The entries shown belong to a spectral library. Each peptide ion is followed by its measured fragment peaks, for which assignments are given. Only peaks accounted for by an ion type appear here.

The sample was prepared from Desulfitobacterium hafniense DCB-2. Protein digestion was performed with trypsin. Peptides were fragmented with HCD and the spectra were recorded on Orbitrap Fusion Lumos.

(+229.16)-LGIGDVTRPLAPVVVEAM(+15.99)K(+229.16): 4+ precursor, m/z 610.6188
229.119 <739> [VE internal]
230.161 <734> [y2-CH4SO 2+]
230.171 <3162> [intact tag]
262.160 <734> [y2 2+]
315.261 <620> [a1]
343.255 <1204> [b1]
376.277 <3533> [y1]
400.277 <607> [b2]
459.315 <1924> [y2-CH4SO]
513.362 <1025> [b3]
523.313 <1771> [y2]
530.352 <3140> [y3-CH4SO]
594.351 <2216> [y3]
626.387 <1130> [b10 2+]
659.395 <3179> [y4-CH4SO]
661.906 <7422> [b11 2+]
685.411 <1421> [b5]
710.432 <1821> [b12 2+]
723.394 <1503> [y4]
758.463 <970> [y5-CH4SO]
759.967 <10000> [b13 2+]
784.479 <773> [b6]
809.501 <4917> [b14 2+]
859.036 <1012> [b15 2+]
1024.603 <765> [b8-NH3]
Estimated confidence: near certain, 99%